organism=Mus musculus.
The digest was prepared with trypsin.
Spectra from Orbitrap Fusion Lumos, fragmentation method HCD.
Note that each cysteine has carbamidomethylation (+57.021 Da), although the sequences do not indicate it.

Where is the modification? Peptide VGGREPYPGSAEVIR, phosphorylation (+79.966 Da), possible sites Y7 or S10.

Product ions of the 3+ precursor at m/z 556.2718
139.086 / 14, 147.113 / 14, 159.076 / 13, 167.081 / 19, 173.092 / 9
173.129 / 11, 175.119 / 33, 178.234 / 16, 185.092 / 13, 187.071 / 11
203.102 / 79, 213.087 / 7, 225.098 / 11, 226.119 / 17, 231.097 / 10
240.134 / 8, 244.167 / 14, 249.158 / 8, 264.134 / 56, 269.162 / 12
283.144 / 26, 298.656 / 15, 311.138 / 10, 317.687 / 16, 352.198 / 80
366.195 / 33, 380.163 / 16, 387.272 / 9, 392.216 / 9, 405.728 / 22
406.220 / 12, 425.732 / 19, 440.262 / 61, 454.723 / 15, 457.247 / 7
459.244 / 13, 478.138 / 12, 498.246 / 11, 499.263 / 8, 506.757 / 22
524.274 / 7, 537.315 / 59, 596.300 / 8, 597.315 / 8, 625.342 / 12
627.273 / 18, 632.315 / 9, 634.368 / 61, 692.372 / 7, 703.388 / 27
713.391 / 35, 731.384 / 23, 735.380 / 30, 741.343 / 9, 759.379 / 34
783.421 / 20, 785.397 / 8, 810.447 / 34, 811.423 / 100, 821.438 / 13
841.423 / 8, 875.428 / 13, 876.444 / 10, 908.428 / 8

S10 fits b7 at 759.379 and y8 at 908.428; the alternative, Y7, fails to. Site: S10. Peptide: VGGREPYPGS(ph)AEVIR.

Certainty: secure, 99%
Interpreted peaks: y1 = 175.119, y3 = 387.272, y8 = 908.428, b5 = 499.263, b7 = 759.379, y7-H3PO4 = 713.391, y8-H3PO4 = 810.447, y8-H3PO4 2+ = 405.728, y14-H3PO4 2+ = 735.380, b2-H2O = 139.086, a7 = 731.384